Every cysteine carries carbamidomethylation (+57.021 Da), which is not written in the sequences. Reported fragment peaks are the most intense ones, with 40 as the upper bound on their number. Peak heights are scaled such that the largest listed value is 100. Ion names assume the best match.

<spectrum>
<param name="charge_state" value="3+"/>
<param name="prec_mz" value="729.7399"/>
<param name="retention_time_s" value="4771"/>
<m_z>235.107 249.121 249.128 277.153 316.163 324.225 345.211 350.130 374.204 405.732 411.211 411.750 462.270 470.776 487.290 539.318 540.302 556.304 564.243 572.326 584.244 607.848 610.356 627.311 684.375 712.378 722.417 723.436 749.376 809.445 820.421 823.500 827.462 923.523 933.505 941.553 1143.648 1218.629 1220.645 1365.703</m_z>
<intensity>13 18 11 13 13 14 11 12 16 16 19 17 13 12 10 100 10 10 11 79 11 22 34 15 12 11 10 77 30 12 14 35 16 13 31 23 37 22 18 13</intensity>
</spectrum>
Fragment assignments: 345.211: y3 +TPK, 539.318: y5 +PP, 610.356: y6 +A, 723.436: y7 +I, 411.750: y8++ +V, 556.304: b5, 827.462: b8 +GTI, 1218.629: b11 +LYD, 1365.703: b12 +F, 809.445: b8-H2O, 923.523: b9-NH3
Best hit: LVTNQGTILYDFVIAPPTPK
Reliability: fairly confident
Close rivals: n/a
Modifications: none
Molecular formula: C103H163N23O29
Precursor error: -0.4 ppm
Intensity explained: 37%
Bonds covered: 8 of 19
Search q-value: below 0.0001
Source protein: IPT/TIG domain-containing protein (SAMN05444388_102527, A0A1M5JIB8)
Position in protein: 114-133
Species: Flavobacterium johnsoniae
Order not fixed by the main ion series: L1-Q5, G6-I8, L9-D11, T18-K20

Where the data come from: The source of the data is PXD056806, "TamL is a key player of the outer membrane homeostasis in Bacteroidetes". The sample was taken from Flavobacterium johnsoniae. Recorded for this sample: medium: CYE medium. Proteolysis: trypsin. The spectra were recorded on timsTOF Pro.